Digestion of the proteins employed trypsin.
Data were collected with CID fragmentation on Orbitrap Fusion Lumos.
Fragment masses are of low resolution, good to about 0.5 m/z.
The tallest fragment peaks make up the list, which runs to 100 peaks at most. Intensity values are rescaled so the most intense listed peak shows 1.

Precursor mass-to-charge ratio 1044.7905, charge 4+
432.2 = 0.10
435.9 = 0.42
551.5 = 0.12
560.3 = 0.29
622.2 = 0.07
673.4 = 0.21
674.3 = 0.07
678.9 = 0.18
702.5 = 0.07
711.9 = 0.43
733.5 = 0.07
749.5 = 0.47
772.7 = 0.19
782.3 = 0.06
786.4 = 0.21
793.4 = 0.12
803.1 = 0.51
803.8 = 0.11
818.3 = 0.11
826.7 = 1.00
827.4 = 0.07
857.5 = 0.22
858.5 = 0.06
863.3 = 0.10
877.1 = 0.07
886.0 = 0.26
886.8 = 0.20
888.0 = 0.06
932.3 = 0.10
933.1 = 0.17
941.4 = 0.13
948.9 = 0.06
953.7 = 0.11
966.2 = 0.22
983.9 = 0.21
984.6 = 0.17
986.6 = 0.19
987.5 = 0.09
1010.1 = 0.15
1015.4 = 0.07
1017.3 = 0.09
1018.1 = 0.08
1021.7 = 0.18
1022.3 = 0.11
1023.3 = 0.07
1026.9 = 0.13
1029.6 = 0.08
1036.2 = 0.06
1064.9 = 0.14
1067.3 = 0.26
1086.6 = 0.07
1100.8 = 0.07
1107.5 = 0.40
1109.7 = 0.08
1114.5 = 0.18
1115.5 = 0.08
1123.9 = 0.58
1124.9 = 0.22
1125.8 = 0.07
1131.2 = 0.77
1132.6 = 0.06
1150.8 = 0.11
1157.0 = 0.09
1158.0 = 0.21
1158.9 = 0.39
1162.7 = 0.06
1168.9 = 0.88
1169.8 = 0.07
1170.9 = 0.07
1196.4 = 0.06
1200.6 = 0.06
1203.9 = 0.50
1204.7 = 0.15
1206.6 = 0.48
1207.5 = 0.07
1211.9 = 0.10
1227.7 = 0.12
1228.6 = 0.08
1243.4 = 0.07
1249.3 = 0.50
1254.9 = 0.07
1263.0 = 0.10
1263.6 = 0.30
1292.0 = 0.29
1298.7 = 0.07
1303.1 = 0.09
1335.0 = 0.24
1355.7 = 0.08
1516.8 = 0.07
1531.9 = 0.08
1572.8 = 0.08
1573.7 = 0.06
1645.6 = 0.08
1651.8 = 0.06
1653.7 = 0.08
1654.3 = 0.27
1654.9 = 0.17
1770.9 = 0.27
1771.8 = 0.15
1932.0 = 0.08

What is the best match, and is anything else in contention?
[TMT6plex]-K[TMT6plex]APDAGGC[Carbamidomethyl]LHADPDLGVLC[Carbamidomethyl]PTGC[Carbamidomethyl]QLQEALLQQER
Assignment confidence: 99%

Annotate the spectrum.
y3 (432.2), b4++ (435.9), y4 (560.3), y5 (673.4), y5 M+1 (674.3), b17+++ (711.9), b10++ (733.5), b18+++ (749.5), y6 (786.4), b19+++ (803.1), b12++ (826.7), y7 (857.5), y7 M+1 (858.5), y15++ (886.0), b5 or b23+++ (941.4), y16++ (966.2), b24+++ (983.9), y8 (986.6), y8 M+1 (987.5), b25+++ (1021.7), y17++ (1022.3), b17++ (1067.3), y19++ (1100.8), b27+++ (1107.5), y9 (1114.5), y9 M+1 (1115.5), b18++ (1123.9), b28+++ (1131.2), y20++ (1157.0), b29+++ (1168.9), b19++ (1203.9), b30+++ (1206.6), y10 (1227.7), y10 M+1 (1228.6), b31+++ (1249.3), y22++ (1263.0), b32+++ (1292.0), b21++ (1303.1), b33+++ (1335.0), y11 (1355.7), b25++ (1531.9), y13 (1572.8), y13 M+1 (1573.7), b12 (1651.8), y30++ (1653.7), y15 (1770.9), y15 M+1 (1771.8)